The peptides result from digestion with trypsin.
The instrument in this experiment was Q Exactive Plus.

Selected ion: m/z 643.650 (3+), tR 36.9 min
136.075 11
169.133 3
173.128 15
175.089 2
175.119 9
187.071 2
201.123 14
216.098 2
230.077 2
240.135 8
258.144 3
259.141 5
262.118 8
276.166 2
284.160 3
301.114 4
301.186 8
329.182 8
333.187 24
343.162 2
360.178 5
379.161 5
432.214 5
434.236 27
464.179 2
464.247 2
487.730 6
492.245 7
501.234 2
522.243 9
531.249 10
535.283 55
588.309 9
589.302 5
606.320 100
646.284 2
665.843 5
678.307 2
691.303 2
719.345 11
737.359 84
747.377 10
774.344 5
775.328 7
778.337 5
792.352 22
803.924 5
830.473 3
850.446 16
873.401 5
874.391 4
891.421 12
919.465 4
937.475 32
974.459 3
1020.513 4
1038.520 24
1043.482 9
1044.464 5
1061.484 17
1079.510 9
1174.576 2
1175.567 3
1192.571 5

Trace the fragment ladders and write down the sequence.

A precursor at m/z 643.650 with charge 3+ means a neutral mass of 1927.928 Da.

y fragments, read from the C-terminus, starting with one water and one proton (19.018):
y1 175.119: +156.101 = R
y2 276.166: +101.047 = T
y3 333.187: +57.021 = G
y4 434.236: +101.049 = T
y5 535.283: +101.047 = T
y6 606.320: +71.037 = A
y7 737.359: +131.039 = M
y8 850.446: +113.087 = L/I
y9 937.475: +87.029 = S
y10 1038.520: +101.045 = T
Step from the last y ion to MH+: 890.42 = an unread stretch

b ions read from the N-terminal end; the starting point is a proton (1.007):
b2 201.123: +200.116 = a gap consistent with L/I + S, or T + V
b3 258.144: +57.021 = G
b4 329.182: +71.038 = A
b5 492.245: +163.063 = Y
b ion 678.307: +186.062 = a gap consistent with W, or A + D, or E + G
b ion 792.352: +114.045 = N
b ion 891.421: +99.069 = V
b ion 1192.571: +301.150 = an unread stretch

So far the sequence reads [200.116 Da]GAY[186.062 Da]NVTSLMATTGTR, with masses in place of the unread parts. Mass does not tell L from I, so L stands for either.

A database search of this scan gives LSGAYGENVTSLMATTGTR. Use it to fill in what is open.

200.116 = LS (calculated 200.116)
186.062 = GE (calculated 186.064)
Calculated mass 1927.931 Da; observed 1927.928 Da.

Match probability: 99%
Assigned peaks: y1 (175.119), y2 (276.166), y3 (333.187), y4 (434.236), y5 (535.283), y6 (606.320), y7 (737.359), y8 (850.446), y9 (937.475), y10 (1038.520), y14++ (719.345), b2 (201.123), b3 (258.144), b4 (329.182), b5 (492.245), b7 (678.307), b8 (792.352), b9 (891.421), b12 (1192.571), y2-NH3 (259.141), y6-H2O (588.309), y7-H2O++ (360.178), y9-H2O (919.465), y10-H2O (1020.513), b3-H2O (240.135), b8-H2O (774.344), b8-NH3 (775.328), b9-H2O (873.401), b9-NH3 (874.391), b10-H2O (974.459), b11-H2O (1061.484), b12-H2O (1174.576), b12-NH3 (1175.567), a2 (173.128), a4 (301.186), a5 (464.247), int GE (187.071), int SGA (216.098), int GEN (301.114), int ENV (343.162), int SGAY (379.161), int YGEN (464.179), imm Y (136.075)